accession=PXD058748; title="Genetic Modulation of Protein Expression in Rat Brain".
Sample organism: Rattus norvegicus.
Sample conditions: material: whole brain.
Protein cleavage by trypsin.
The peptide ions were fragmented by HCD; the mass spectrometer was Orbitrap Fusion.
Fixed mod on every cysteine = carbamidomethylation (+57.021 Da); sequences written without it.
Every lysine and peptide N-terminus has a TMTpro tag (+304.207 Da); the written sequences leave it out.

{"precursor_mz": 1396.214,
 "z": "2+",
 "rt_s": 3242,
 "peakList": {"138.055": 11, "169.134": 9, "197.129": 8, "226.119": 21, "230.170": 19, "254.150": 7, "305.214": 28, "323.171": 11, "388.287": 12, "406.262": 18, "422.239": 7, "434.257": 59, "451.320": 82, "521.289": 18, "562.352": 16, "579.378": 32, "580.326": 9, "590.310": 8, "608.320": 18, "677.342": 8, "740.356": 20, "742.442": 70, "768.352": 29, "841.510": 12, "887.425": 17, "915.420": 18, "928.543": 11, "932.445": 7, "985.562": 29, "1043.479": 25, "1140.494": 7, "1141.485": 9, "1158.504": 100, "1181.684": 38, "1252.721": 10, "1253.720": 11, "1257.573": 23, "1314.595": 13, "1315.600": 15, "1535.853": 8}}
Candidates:
1. ESSCFQDVGPQAPVGSVYQK: 99%
Chemical formula: C110[13C]14H193N27[15N]4O39S
Monoisotopic mass: 2790.4144 Da
Matched intensity: 91%
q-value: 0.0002
Protein match: Drebrin-like protein (Dbnl, Q9JHL4)
Residues: 145-164
Measured neutral mass: 2790.413 Da
Order not shown by the fragments: P10-Q11, P13-V14
Peaks accounted for:
internal PV-CO 169.13
internal PV 197.13
internal PQ 226.12
internal VGP 254.15
whole tag 305.21
a1 406.26
b1 434.26
y1 451.32
b2 521.29
y2-NH3 562.35
y2 579.38
a3 580.33
b3-H2O 590.31
b3 608.32
a4 740.36
y3 742.44
b4 768.35
y4 841.51
a5 887.43
b5 915.42
y5 928.54
y6 985.56
b6 1043.48
b7-H2O 1140.49
b7-NH3 1141.49
b7 1158.50
y8 1181.68
y9 1252.72
y9 iso1 1253.72
b8 1257.57
b9 1314.60
b9 iso1 1315.60